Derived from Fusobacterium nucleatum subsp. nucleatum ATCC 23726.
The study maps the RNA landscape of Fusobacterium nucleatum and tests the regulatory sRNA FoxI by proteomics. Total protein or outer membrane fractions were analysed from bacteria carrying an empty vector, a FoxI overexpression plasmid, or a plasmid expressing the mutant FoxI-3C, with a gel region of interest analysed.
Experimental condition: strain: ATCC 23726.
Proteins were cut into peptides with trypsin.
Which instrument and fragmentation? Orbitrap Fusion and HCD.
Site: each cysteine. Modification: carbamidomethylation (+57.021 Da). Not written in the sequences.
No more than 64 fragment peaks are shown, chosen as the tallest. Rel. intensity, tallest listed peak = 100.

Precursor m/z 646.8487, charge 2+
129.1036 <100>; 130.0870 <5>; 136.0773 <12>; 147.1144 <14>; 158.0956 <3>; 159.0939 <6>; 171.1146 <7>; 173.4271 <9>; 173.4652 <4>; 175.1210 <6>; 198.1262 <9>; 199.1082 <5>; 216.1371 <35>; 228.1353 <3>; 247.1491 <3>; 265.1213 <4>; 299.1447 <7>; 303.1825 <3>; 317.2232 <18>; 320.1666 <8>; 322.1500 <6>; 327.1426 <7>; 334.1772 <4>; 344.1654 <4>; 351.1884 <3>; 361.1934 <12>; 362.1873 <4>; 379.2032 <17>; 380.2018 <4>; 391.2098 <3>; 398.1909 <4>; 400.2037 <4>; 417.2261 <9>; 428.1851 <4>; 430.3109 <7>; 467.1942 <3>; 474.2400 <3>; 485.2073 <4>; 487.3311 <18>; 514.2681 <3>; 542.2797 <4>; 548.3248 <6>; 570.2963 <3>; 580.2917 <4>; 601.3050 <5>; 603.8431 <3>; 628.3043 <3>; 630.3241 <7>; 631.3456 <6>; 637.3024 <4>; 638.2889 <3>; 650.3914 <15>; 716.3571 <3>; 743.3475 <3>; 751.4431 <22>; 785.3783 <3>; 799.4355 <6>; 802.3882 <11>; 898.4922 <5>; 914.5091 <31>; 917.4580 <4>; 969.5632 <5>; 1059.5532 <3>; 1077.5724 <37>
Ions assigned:
- y1 +K, 147.1144
- y3 +GI, 317.2232
- y4 +I, 430.3109
- y5 +G, 487.3311
- y6 +Y, 650.3914
- y7 +T, 751.4431
- y8 +Y, 914.5091
- y9 +Y, 1077.5724
- b2 +SK, 216.1371
- b3 +Y, 379.2032
- y1-H2O, 129.1036
- y1-NH3, 130.0870
- y9-H2O, 1059.5532
- b2-H2O, 198.1262
- b2-NH3, 199.1082
- b3-H2O, 361.1934
- internal GI, 171.1146
- internal GIG, 228.1353
- internal YT, 265.1213
- internal YYT, 428.1851
- internal YTYG, 485.2073
- immonium Y, 136.0773
Putative peptide: SKYYTYGIGIK [near certain]
Modified residues: none; Elemental formula: C62H93N13O17; Bond coverage: 8 of 10; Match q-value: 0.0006; Stretches of unproven order: S1-K2, G9-I10